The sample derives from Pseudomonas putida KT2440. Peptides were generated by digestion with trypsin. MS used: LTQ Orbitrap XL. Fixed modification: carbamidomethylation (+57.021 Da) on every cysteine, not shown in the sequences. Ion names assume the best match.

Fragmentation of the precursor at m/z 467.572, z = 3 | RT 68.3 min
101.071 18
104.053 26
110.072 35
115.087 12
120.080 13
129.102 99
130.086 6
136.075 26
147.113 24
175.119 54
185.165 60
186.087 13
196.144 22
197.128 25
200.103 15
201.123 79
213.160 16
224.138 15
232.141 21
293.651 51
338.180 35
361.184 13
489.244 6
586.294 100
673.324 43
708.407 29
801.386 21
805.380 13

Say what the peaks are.
ion	m/z
imm Q	101.07
imm M	104.05
y_1	175.12
a_2	185.17
internal-AN	186.09
internal-AQ	200.10
b_2	213.16
y_2	232.14
y_5 2+	293.65
y_3	361.18
y_4	489.24
y_5	586.29
y_6	673.32
y_7	801.39

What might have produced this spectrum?
* VLANMAQSPQEGR, 99%

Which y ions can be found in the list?
y1, y2, y3, y4, y5, y6 and y7.

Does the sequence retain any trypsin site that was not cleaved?
It has none.

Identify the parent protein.
Flagellar synthesis regulator, putative ATPase (PP_4342, Q88EW0), residues 175 to 187.